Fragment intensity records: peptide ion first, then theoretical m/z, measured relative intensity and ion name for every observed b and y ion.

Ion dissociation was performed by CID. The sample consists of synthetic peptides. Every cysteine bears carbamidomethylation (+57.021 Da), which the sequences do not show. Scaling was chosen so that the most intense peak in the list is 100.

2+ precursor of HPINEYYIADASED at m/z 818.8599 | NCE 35
263.087	5	y2
350.119	25	y3
421.157	13	y4
459.211	5	b7²⁺
462.246	3	b4
515.753	13	b8²⁺
536.183	41	y5
551.272	8	b9²⁺
591.289	7	b5
607.221	59	y6
608.785	41	b10²⁺
644.304	100	b11²⁺
687.820	26	b12²⁺
720.305	41	y7
752.341	41	b13²⁺
754.352	48	b6
883.368	28	y8
917.415	41	b7
1030.499	92	b8
1046.431	8	y9
1101.536	77	b9
1175.474	2	y10
1216.563	30	b10
1287.600	69	b11
1289.517	20	y11
1374.632	25	b12

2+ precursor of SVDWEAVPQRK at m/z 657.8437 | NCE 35
302.135	7	b3
303.214	3	y2
414.240	1	y7²⁺
431.272	5	y3
488.214	3	b4
507.280	30	y8²⁺
528.325	100	y4
564.793	22	y9²⁺
614.328	2	y10²⁺
617.257	5	b5
627.394	18	y5
688.294	8	b6
698.431	32	y6
787.362	7	b7
827.473	18	y7
1013.553	4	y8
1128.580	5	y9
1168.575	2	b10

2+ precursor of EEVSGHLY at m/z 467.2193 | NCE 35
182.081	8	y1
259.092	4	b2
295.165	3	y2
338.177	32	y6²⁺
358.161	2	b3
376.682	1	b7²⁺
432.224	4	y3
445.193	1	b4
489.246	46	y4
576.278	100	y5
675.346	16	y6
752.357	2	b7

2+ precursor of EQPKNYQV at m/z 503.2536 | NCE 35
242.132	12	b4²⁺
246.145	9	y2
258.108	12	b2
299.153	5	b5²⁺
374.703	35	y6²⁺
380.685	9	b6²⁺
409.208	9	y3
438.732	7	y7²⁺
444.714	100	b7²⁺
483.256	5	b4
597.299	5	b5
748.399	33	y6
760.362	12	b6
876.457	2	y7
888.421	5	b7

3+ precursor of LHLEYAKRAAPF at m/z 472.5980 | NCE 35
166.086	8	y1
251.150	36	b2
263.139	18	y2
364.234	8	b3
380.727	4	y7²⁺
405.213	3	y4
428.240	1	b7²⁺
462.259	12	y8²⁺
493.277	6	b4
506.290	3	b8²⁺
526.780	17	y9²⁺
541.809	3	b9²⁺
561.314	8	y5
577.327	16	b10²⁺
583.322	100	y10²⁺
625.854	13	b11²⁺
651.851	19	y11²⁺
656.340	3	b5
689.409	3	y6
727.377	1	b6
760.446	1	y7
923.510	3	y8

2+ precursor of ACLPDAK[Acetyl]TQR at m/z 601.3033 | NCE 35
232.075	15	b2
303.178	1	y2
345.159	20	b3
404.225	5	y3
429.227	10	y7²⁺
485.769	23	y8²⁺
557.239	1	b5
565.785	2	y9²⁺
574.331	4	y4
628.276	2	b6
645.368	4	y5
760.395	2	y6
798.381	4	b7
857.448	100	y7
899.429	1	b8
970.532	15	y8
1027.488	2	b9

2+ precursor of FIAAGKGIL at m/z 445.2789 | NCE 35
132.102	2	y1
261.160	38	b2
332.197	9	b3
379.732	2	b8²⁺
403.234	7	b4
430.302	6	y4
487.324	12	y5
558.361	11	y6
588.350	3	b6
629.398	100	y7
758.456	13	b8

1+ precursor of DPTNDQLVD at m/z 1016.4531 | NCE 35
428.178	4	b4
543.205	4	b5
671.263	11	b6
703.326	1	y6
784.347	33	b7
804.373	1	y7
883.416	100	b8
901.426	3	y8

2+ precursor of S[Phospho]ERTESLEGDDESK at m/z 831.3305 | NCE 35
234.145	3	y2
297.048	2	b2
363.187	15	y3
390.156	4	y7²⁺
442.181	6	b7²⁺
453.149	5	b3
478.214	19	y4
554.197	2	b4
593.241	6	y5
650.263	25	y6
683.240	45	b5
747.831	100	y13²⁺
758.278	4	b13²⁺
770.272	3	b6
779.305	12	y7
883.356	3	b7
892.389	2	y8
979.421	19	y9
1012.398	11	b8
1069.420	1	b9
1108.464	4	y10
1184.447	9	b10
1209.512	14	y11
1299.474	8	b11
1365.613	1	y12
1428.516	7	b12
1515.548	3	b13

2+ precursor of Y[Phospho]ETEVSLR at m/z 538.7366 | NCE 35
175.119	6	y1
288.203	10	y2
373.080	48	b2
375.235	100	y3
474.303	54	y4
603.346	41	y5
702.238	62	b5
704.394	75	y6
789.270	5	b6
833.436	1	y7
902.354	7	b7